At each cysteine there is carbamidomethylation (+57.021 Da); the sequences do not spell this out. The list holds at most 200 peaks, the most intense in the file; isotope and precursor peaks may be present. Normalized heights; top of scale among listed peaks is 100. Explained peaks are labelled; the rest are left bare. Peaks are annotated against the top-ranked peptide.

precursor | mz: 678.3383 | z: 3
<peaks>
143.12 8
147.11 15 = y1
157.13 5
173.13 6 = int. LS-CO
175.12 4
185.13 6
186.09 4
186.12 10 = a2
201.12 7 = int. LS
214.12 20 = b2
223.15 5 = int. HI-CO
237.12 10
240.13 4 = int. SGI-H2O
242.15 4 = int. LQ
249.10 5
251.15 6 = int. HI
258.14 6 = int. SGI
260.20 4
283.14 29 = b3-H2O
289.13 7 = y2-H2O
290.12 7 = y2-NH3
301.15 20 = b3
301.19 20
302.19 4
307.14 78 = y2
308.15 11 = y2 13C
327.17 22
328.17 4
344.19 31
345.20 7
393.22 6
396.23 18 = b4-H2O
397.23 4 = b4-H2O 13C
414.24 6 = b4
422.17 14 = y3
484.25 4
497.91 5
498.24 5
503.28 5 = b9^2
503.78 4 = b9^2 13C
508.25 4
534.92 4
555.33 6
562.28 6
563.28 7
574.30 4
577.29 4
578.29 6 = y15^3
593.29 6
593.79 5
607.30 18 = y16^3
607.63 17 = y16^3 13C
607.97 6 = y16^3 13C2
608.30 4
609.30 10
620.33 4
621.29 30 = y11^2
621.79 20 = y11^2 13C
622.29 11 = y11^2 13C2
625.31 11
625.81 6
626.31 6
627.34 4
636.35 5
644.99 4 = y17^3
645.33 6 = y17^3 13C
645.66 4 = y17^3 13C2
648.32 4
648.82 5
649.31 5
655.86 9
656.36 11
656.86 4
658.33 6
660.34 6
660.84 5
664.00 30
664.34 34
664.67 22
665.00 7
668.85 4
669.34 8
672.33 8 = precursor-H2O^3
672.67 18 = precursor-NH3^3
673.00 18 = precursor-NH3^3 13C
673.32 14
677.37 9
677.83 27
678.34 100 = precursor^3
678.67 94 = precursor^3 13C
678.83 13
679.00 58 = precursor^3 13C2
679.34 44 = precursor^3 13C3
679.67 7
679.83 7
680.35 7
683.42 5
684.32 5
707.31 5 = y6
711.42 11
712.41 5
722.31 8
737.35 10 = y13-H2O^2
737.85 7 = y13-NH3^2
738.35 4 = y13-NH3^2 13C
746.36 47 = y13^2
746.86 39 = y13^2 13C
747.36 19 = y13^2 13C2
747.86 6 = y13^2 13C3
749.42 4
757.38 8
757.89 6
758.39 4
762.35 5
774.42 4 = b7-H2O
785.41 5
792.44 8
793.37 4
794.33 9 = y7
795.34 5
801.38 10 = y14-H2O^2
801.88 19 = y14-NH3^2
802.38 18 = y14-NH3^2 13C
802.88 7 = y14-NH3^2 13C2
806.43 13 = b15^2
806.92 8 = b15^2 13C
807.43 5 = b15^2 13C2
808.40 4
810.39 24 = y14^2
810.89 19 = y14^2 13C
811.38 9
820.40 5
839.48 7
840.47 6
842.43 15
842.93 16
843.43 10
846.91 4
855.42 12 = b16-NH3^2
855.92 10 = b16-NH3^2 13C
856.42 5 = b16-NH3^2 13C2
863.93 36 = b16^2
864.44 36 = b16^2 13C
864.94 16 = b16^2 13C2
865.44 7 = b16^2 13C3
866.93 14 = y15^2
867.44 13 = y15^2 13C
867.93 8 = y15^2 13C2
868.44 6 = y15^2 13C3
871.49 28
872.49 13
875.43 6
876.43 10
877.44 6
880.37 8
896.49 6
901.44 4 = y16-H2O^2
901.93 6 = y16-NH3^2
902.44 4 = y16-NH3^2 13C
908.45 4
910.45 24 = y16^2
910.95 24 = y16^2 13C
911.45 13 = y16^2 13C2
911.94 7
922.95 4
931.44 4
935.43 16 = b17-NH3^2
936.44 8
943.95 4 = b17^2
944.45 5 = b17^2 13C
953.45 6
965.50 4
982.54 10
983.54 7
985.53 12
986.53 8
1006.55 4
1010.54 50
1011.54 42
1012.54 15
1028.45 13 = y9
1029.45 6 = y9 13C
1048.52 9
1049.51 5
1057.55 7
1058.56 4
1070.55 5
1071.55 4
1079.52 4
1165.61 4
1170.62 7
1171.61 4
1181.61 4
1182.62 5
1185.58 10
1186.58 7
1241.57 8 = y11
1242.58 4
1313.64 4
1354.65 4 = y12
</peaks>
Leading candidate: [+43.0058]-GLSLQHIGRPHSGIDDCK - 99%
Modifications: carbamylation on the N-terminus
Formula: C84H137N29O28S
Monoisotopic mass: 2031.9909 Da
Precursor mass error: +1.1 ppm
From protein: ERI1 exoribonuclease 3 (ERI3, O43414)
Neutral mass: 2031.993 Da

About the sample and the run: Material from Homo sapiens was analysed. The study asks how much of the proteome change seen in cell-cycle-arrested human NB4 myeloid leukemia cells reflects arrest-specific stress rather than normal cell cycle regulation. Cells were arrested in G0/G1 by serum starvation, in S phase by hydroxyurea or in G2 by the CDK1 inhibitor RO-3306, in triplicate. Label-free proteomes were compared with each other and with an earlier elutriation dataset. Recorded for this sample: strain: NB4; material: cells; medium: RPMI-1640; method: label-free nanoLC-MS/MS, Q Exactive, Top10 HCD. Enzyme used for proteolysis: trypsin. Peptides were fragmented with HCD.